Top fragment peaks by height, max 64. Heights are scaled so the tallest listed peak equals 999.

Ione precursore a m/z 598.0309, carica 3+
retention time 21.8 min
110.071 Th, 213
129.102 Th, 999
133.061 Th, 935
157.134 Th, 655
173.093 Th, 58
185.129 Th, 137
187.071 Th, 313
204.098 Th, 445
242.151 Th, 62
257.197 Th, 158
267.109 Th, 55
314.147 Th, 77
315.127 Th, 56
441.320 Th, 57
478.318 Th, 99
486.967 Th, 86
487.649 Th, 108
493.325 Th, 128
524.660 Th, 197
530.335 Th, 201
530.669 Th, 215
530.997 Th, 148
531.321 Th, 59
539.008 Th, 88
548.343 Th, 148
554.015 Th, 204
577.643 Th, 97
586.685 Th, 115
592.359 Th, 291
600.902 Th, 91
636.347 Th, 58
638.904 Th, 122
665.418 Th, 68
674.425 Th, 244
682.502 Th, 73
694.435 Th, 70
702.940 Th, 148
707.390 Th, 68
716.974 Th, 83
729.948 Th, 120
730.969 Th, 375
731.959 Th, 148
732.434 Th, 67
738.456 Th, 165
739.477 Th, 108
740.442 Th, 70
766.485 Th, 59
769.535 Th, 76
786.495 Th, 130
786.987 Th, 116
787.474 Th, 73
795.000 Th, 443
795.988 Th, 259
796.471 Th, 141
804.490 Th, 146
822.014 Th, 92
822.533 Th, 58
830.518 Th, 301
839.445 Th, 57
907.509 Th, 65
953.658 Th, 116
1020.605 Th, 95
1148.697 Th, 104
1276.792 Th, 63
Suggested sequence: AIKKKLTGIKHELQAN, very strong
Intensity explained: 52%
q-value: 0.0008
Stretches of unproven order: A1-I2, K5-L6, T7-I9, K10-E12
Peak assignments:
- imm H, 110.071
- y1, 133.061
- a2, 157.134
- b2, 185.129
- y2-17, 187.071
- y2, 204.098
- internal LQ, 242.151
- internal KK, 257.197
- internal HE, 267.109
- y3-18, 314.147
- y3-17, 315.127
- b4, 441.320
- prec-17^3+, 592.359
- b11-18^2+, 600.902
- b12-18^2+, 665.418
- b12^2+, 674.425
- b6, 682.502
- b13^2+, 730.969
- y13^2+, 740.442
- b14-17^2+, 786.495
- b14^2+, 795.000
- y14^2+, 804.490
- b15-17^2+, 822.014
- b15^2+, 830.518
- y7, 839.445
- b9, 953.658

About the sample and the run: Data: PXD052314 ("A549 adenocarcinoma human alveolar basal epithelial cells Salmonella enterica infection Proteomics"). Species listed for the study: Escherichia coli and Homo sapiens. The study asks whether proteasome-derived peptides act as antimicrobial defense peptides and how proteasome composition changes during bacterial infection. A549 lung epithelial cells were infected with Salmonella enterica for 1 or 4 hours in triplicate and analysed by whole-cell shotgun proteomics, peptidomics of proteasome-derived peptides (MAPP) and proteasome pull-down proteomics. Sample details: strain: A549; material: cells. Digestion: none; peptides measured without protease treatment. Instrument and fragmentation method: Orbitrap Exploris 480, HCD.